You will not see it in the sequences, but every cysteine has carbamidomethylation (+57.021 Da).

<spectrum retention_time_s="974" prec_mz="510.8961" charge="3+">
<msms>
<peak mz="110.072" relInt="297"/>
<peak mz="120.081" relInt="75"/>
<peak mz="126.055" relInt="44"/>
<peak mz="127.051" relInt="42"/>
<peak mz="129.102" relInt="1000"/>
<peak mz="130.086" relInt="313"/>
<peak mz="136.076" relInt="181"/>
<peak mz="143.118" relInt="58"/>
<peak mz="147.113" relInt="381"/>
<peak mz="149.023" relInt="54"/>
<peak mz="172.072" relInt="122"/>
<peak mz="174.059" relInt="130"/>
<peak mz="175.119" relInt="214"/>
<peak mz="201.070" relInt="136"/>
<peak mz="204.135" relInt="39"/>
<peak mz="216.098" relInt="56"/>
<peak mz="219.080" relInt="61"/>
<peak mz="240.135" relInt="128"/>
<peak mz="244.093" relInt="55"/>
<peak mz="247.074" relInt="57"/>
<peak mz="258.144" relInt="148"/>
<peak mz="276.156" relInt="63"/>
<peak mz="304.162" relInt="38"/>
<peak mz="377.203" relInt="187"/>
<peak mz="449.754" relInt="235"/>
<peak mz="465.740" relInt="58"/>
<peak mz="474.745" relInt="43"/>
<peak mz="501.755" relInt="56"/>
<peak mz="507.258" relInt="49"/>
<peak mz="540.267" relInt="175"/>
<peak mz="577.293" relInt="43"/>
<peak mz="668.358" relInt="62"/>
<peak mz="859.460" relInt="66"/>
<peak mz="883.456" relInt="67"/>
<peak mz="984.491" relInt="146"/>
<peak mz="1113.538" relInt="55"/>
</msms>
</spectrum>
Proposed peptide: MDGNETSQKYTEK
Confidence: 99%
Close rivals: nothing close
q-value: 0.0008; Protein's organism: Dreissena polymorpha; Residues whose order the peaks leave open: M1-D2, G3-N4, S7-Q8
Fragment assignments: 129.102: y1-H2O; 130.086: y1-NH3; 136.076: Y immonium; 147.113: y1; 219.080: a2; 247.074: b2; 258.144: y2-H2O; 276.156: y2; 377.203: y3; 507.258: internal SQKY; 540.267: y4; 668.358: y5; 883.456: y7; 984.491: y8; 1113.538: y9

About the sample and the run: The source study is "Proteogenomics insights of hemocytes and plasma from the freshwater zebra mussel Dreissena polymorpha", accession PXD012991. Sampled organism(s): Dreissena polymorpha. The protease here was trypsin. The instrument was Q Exactive.